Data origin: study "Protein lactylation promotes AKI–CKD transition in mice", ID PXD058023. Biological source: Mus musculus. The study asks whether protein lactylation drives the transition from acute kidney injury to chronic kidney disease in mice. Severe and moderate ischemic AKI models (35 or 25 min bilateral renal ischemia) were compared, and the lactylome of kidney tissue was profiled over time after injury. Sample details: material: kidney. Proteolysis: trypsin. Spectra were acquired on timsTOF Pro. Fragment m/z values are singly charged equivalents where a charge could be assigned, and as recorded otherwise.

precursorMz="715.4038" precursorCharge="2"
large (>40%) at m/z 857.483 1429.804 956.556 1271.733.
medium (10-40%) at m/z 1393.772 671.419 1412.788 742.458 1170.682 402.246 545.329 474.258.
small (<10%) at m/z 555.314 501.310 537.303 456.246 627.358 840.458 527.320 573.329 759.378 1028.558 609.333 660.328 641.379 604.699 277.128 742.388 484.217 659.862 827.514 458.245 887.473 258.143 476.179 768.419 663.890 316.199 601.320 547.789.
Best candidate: GTTK[hydroxyisobutyryl]VDAGLVLNR
Estimated probability: 90%
Runners-up: -
Modified residues: hydroxyisobutyrylation on K4; Formula: C61H108N18O21; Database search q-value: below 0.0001; Species: Mus musculus; Neutral mass: 1428.793 Da
Fragment matches: y3+ = 402.246; b4-H2O+ = 456.246; b4+ = 474.258; y4+ = 501.310; a5+ = 545.329; b5-H2O+ = 555.314; b5+ = 573.329; y11-H2O++ = 627.358; y6+ = 671.419; y7+ = 742.458; b7+ = 759.378; y8-NH3+ = 840.458; y8+ = 857.483; y9+ = 956.556; b10+ = 1028.558; y10+ = 1170.682; y11+ = 1271.733; precursor+ = 1429.804